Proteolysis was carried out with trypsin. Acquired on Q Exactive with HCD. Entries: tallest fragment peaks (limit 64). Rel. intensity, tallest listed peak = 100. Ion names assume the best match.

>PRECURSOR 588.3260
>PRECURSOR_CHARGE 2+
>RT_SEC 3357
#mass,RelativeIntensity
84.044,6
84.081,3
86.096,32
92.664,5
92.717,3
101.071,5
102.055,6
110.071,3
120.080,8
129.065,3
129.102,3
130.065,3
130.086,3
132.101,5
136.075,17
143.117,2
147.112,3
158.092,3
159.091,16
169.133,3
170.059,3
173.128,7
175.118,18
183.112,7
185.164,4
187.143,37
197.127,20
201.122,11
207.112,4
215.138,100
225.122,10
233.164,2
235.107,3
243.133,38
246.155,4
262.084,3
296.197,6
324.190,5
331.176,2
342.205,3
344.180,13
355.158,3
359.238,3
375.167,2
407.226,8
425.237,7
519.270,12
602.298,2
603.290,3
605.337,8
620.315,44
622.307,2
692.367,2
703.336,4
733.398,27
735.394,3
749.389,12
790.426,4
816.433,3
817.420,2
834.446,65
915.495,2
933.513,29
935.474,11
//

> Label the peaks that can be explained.
- 175.12: y1 +R
- 246.16: y2 +A
- 359.24: y3 +L
- 519.27: y4 +C(cam)
- 620.32: y5 +T
- 733.40: y6 +L
- 834.45: y7 +T
- 933.51: y8 +V
- 243.13: b2 +EL
- 158.09: y1-NH3
- 603.29: y5-NH3
- 816.43: y7-H2O
- 225.12: b2-H2O
- 324.19: b3-H2O
- 425.24: b4-H2O
- 102.06: a1
- 215.14: a2
- 173.13: int. VT-CO
- 183.11: int. VT-H2O
- 201.12: int. VT
- 262.08: int. TC(cam)
- 375.17: int. LTC(cam)
- 84.04: E-H2O immonium
- 86.10: L/I immonium

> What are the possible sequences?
{"ELVTLTC(cam)LAR": "confident, 99%"}